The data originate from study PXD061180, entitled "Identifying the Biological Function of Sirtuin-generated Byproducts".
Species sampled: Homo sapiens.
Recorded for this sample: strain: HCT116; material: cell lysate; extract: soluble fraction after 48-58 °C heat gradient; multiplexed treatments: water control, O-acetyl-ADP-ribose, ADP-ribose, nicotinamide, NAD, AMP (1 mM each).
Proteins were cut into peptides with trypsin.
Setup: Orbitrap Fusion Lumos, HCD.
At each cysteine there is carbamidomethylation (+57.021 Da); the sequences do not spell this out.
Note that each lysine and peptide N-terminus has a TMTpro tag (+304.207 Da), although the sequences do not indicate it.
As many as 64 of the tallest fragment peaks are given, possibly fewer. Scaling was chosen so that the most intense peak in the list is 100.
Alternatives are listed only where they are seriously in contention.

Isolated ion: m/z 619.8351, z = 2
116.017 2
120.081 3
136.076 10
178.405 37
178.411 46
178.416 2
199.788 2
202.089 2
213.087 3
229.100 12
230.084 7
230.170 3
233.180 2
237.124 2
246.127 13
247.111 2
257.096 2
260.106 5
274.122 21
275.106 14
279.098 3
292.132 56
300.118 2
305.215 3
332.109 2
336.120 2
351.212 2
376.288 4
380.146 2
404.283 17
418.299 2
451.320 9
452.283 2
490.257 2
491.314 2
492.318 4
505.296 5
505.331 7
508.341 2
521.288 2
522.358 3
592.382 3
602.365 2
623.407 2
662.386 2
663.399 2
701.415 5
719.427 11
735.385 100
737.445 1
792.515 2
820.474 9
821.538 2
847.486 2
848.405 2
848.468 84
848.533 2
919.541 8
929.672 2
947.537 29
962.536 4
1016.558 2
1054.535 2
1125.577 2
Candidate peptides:
1. VTDDLVCL 95%
Monoisotopic mass: 1237.6549 Da
Precursor error: +0.6 ppm
Intensity explained: 58%
Cleavages seen: 5 of 7
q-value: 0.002
Protein match: Signal recognition particle 9 kDa protein (SRP9, P49458)
Protein's organism: Homo sapiens
Specificity: one end was not made by the enzyme
Assignments: 735.39 b_4, 848.47 b_5, 292.13 y_2, 947.54 b_6, 274.12 y_2-H2O, 404.28 b_1, 820.47 a_5, 919.54 a_6, 505.33 b_2, 260.11 int VC, 376.29 a_1, 305.22 intact tag, 332.11 int TDD